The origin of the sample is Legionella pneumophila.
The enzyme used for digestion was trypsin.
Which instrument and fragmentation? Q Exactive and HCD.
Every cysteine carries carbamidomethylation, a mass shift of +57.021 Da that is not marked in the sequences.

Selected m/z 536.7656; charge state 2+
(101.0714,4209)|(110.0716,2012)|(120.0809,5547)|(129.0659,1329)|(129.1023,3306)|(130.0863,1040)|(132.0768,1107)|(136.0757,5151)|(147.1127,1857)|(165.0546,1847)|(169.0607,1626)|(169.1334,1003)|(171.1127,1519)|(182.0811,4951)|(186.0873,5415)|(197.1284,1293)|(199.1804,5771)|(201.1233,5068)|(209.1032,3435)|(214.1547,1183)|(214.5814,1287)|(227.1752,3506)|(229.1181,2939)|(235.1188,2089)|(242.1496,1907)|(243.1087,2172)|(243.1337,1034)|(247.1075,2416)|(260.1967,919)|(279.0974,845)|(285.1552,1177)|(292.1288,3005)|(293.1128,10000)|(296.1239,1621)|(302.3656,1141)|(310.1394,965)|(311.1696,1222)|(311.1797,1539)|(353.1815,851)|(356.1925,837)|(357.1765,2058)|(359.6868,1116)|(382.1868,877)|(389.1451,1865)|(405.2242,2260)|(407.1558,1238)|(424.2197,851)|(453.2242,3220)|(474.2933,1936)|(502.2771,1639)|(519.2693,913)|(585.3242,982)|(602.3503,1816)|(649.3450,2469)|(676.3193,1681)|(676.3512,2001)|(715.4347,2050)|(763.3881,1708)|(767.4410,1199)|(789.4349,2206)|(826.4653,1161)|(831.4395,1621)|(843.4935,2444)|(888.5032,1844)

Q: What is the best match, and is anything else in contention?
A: FPHAPVNQY 0.99

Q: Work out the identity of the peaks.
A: imm Q 101.0714; imm H 110.0716; imm F 120.0809; imm Y 136.0757; y1 182.0811; y2-H2O 292.1288; y2-NH3 293.1128; y2 310.1394; PVN internal 311.1696; b3 382.1868; HAPV internal 405.2242; y3-NH3 407.1558; b4 453.2242; PHAPV internal 502.2771; b6 649.3450; b7 763.3881

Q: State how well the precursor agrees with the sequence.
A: m/z calculated: 536.7642. Resulting error: +2.7 ppm.

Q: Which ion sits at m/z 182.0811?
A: For m/z 182.0811, the assignment is y1: the last residue (Y), charge 1+.